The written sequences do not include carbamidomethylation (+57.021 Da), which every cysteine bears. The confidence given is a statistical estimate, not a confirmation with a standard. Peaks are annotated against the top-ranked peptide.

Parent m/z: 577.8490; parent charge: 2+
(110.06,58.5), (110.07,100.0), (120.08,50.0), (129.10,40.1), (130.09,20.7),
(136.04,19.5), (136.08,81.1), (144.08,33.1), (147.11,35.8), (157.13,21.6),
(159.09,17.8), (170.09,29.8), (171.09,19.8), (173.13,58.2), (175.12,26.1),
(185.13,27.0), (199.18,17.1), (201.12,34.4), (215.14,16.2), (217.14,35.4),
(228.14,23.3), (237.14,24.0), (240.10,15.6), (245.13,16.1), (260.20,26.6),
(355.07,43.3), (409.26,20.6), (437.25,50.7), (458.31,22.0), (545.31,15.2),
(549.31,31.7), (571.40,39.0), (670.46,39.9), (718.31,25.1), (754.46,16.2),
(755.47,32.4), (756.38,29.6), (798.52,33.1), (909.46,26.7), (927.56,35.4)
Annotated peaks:
* 175.12 = y1
* 228.14 = b2
* 458.31 = y4
* 571.40 = y5
* 670.46 = y6
* 798.52 = y7
* 927.56 = y8
Shortlist:
  LNEQVLALVR (prob. 0.99)
Formula: C51H91N15O15; Error: +1.3 ppm; Matched intensity: 17%; Cleavages seen: 6 of 9; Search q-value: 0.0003; Residues the ladder does not order: L1-N2, A7-V9

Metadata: The peptides come from proteins digested with trypsin. Fragment peaks have been charge-reduced to 1+ wherever their charge could be determined.